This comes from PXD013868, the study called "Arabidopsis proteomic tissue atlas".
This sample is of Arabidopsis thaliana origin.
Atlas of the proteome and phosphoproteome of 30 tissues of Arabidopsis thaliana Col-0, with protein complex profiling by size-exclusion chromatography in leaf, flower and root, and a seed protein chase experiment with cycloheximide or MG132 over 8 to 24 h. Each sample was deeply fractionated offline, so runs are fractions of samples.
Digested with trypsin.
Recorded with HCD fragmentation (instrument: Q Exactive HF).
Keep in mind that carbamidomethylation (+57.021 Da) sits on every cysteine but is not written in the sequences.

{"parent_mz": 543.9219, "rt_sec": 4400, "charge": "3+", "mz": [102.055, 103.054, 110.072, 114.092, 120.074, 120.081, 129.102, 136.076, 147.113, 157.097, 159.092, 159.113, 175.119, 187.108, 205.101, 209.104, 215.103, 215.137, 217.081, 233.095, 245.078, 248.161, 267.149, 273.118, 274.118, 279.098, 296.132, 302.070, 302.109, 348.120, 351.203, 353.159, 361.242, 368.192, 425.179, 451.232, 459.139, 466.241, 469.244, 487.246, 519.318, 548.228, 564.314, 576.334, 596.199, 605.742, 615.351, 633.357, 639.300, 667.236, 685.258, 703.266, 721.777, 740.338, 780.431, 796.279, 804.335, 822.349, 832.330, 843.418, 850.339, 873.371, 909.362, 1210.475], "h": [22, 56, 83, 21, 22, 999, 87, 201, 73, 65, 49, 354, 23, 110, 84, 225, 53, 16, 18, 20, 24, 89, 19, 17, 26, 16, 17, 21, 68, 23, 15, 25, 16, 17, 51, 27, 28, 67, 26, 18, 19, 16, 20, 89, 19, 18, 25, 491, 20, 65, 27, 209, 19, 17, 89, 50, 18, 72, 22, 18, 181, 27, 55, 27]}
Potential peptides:
1) AHSEYDFFGGGTLTK: firm, 99%
Modified residues: none
Calculated monoisotopic mass: 1628.7471 Da
Mass error: -2.0 ppm
Matched intensity: 64%
Cleavages seen: 11 of 14
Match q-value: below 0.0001
Order taken from the database: A1-H2, Y5-D6, G11-T12
Labelled peaks:
m/z 102.055: imm E
m/z 110.072: imm H
m/z 120.081: imm F
m/z 129.102: y1-H2O
m/z 136.076: imm Y
m/z 147.113: y1
m/z 209.104: b2
m/z 217.081: int SE
m/z 248.161: y2
m/z 273.118: int GGGT
m/z 279.098: int YD
m/z 296.132: b3
m/z 361.242: y3
m/z 425.179: b4
m/z 519.318: y5
m/z 576.334: y6
m/z 615.351: y7-H2O
m/z 633.357: y7
m/z 685.258: b6-H2O
m/z 703.266: b6
m/z 780.431: y8
m/z 832.330: b7-H2O
m/z 850.339: b7